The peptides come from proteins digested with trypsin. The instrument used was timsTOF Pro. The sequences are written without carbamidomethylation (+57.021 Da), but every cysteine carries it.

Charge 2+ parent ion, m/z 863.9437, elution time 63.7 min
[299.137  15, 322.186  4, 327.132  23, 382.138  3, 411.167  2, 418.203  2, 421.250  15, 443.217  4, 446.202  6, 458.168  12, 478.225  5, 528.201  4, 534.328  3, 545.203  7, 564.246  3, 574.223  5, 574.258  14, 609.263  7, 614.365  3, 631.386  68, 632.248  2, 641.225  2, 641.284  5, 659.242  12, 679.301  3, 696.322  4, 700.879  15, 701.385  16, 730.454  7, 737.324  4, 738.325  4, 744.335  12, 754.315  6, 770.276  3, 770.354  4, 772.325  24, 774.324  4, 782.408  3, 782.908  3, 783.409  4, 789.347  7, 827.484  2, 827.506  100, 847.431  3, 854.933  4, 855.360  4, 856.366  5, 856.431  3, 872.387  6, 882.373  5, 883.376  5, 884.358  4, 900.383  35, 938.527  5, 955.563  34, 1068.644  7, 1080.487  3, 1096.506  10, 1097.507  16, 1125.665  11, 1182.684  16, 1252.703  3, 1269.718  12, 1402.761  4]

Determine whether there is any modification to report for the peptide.
Nope.

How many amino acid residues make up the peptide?
It has 15 residues.

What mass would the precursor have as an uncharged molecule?
By the relation M = (m/z − 1.00728) × 2, M is 1725.873 Da.

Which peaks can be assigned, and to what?
299.14: a2; 322.19: y2; 327.13: b2; 382.14: internal YMS; 421.25: y3; 458.17: b3; 545.20: b4; 614.37: y5-17; 631.39: y5; 641.23: b6-18; 659.24: b6; 700.88: y13^2; 701.39: y13^2 M+1; 730.45: y6; 744.34: a7; 754.32: b7-18; 772.33: b7; 782.41: y14^2; 782.91: y14^2 M+1; 783.41: y14^2 M+2; 827.51: y7; 854.93: precursor-18^2; 872.39: a8; 882.37: b8-18; 883.38: b8-18 M+1; 900.38: b8; 938.53: y8-17; 955.56: y8; 1068.64: y9; 1096.51: b10; 1125.67: y10; 1182.68: y11; 1252.70: y12-17; 1269.72: y12

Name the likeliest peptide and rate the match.
YYMSGGLQPVPIVFR
Chance of being right: 99%

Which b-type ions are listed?
b2, b3, b4, b6, b7, b8 and b10.

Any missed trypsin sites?
No.

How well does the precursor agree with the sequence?
That is an error of -10.6 ppm, since the calculated m/z is 863.9529.